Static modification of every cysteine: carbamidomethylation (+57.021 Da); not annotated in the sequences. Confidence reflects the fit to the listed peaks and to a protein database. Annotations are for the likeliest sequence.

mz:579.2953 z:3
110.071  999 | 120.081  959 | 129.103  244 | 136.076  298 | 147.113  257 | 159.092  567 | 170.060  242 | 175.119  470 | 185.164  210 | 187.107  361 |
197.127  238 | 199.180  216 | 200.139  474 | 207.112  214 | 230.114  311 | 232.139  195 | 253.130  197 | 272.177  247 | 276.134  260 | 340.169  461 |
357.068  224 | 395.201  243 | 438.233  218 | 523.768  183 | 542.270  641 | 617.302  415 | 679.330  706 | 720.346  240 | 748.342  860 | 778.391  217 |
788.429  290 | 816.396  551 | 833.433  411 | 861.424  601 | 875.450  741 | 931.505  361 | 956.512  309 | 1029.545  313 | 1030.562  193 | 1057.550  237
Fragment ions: none made
What it could be: unidentified
Observed mass: 1734.864 Da

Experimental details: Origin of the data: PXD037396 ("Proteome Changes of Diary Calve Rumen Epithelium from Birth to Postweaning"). Sample species: Bos taurus. Sample conditions: strain: Holstein; material: rumen epithelium. Digestion protease: trypsin. Recorded with HCD fragmentation (instrument: Q Exactive HF).